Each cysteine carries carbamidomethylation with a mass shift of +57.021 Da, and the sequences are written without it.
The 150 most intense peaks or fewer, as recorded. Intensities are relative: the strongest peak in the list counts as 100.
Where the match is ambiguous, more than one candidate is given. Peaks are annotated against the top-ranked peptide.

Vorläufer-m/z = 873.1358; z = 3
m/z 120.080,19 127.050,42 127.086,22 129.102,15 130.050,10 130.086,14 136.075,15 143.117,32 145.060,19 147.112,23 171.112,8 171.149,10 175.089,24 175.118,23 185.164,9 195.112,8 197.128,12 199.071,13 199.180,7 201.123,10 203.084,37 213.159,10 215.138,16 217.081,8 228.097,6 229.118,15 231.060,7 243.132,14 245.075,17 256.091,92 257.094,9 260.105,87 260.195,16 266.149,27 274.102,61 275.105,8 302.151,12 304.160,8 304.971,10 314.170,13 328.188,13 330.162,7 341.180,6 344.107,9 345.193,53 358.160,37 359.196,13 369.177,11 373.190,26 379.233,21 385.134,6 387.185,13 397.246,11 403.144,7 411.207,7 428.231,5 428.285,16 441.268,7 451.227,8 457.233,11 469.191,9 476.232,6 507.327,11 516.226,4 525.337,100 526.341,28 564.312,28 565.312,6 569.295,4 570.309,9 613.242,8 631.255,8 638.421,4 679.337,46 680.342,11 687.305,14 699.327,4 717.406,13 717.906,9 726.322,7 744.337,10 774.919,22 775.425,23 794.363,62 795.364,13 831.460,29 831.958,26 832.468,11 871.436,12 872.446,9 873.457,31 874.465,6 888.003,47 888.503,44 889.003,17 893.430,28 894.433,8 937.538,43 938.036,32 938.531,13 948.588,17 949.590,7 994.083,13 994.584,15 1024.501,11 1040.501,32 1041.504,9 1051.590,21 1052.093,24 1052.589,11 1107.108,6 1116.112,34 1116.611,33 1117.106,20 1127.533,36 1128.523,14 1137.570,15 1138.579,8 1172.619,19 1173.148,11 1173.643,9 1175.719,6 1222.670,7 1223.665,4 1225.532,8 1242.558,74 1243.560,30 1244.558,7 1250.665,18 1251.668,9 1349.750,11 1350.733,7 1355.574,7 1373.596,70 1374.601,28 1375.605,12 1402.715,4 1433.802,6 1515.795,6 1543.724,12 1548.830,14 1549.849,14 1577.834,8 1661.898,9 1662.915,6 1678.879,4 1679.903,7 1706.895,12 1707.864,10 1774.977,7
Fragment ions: y_1 (147.11), y_2 (260.20), y_4 (428.29), y_5 (525.34), y_6 (638.42), y_9 (948.59), y_11 (1175.72), y_13 (1433.80), y_13^2 (717.41), y_14 (1548.83), y_14^2 (774.92), y_15^2 (831.46), y_16^2 (888.00), y_17^2 (937.54), y_18^2 (994.08), y_19^2 (1051.59), y_20^2 (1116.11), b_2 (145.06), b_3 (274.10), b_4 (387.19), b_5 (516.23), b_6 (631.26), b_7 (744.34), y_1-18 (129.10), y_1-17 (130.09), y_20-18^2 (1107.11), b_2-18 (127.05), b_3-18 (256.09), b_4-18 (369.18), b_6-18 (613.24), b_7-18 (726.32), PPA internal (266.15), SEI internal (330.16), IED internal (358.16), LPPA internal (379.23), DLVL internal (441.27), b_3-18+i (257.09), b_3+i (275.11), y_5+i (526.34), y_13^2+i (717.91), y_14^2+i (775.43), y_15^2+i (831.96), y_15^2+2i (832.47), y_16^2+i (888.50), y_16^2+2i (889.00), y_17^2+i (938.04), y_17^2+2i (938.53), y_9+i (949.59), y_18^2+i (994.58), y_19^2+i (1052.09), y_19^2+2i (1052.59), y_20^2+i (1116.61), y_20^2+2i (1117.11)
Peptide: GSEIEDLVLLDEEARPVNLPPALK (confidence 99%)
Formula: C116H193N29O39 | Calculated monoisotopic mass: 2616.4010 Da | Cleavages seen: 17 of 23 | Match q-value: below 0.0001 | From protein: CDKN2A-interacting protein (Cdkn2aip, Q8BI72) | Position in protein: 534-557 | Taxon: Mus musculus | Neutral mass: 2616.386 Da | Residues whose order the peaks leave open: G1-S2, A14-R15, P16-N18, P21-A22

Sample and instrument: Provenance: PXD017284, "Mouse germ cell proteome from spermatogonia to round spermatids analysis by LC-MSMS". Biological source: Mus musculus. The sample: material: male germ cells; fraction: fraction 1. The protease used was trypsin. The spectra come from Q Exactive HF, and fragmentation was by HCD.